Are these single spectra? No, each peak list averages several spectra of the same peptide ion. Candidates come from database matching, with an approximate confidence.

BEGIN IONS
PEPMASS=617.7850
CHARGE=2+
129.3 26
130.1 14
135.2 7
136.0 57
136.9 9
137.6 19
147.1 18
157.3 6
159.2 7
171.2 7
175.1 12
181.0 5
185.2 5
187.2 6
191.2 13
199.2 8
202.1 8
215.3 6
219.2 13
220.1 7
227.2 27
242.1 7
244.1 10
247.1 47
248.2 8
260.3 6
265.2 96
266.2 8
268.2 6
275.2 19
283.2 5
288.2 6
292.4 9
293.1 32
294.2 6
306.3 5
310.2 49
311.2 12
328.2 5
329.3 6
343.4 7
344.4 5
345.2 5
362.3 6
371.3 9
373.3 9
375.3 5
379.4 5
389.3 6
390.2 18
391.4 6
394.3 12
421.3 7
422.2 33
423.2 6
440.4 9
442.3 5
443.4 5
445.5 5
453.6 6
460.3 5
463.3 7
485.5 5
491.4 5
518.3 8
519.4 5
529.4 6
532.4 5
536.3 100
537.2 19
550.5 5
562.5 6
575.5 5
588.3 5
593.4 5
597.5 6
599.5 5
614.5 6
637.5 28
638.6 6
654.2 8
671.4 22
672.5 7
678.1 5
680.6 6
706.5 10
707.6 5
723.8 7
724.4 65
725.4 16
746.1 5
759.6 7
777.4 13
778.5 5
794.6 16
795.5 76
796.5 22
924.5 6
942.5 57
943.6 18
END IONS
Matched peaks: 147.1 -> y1+, 310.2 -> y2+, 536.3 -> y4+, 637.5 -> y5+, 724.4 -> y6+, 795.5 -> y7+, 942.5 -> y8+, 293.1 -> b2+, 440.4 -> b3+, 130.1 -> y1-NH3+, 518.3 -> y4-H2O+, 777.4 -> y7-H2O+, 924.5 -> y8-H2O+, 275.2 -> b2-H2O+, 422.2 -> b3-H2O+, 265.2 -> a2+, 136.0 -> imm(Y), 423.2 -> b3-H2O+ M+1, 537.2 -> y4+ M+1, 638.6 -> y5+ M+1, 725.4 -> y6+ M+1, 943.6 -> y8+ M+1
Candidate: EYFASTPEYK
Estimated confidence: 0.99
Mods: none
Molecular formula: C58H79N11O19
Theoretical neutral mass: 1233.5554 Da
Bond coverage: 7 of 9
Stretches of unproven order: E1-Y2, P7-E8

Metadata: Derived from Zea mays. Tandem mass spectra were obtained by HCD. Low-resolution MS/MS; allow 0.5 m/z on fragment masses.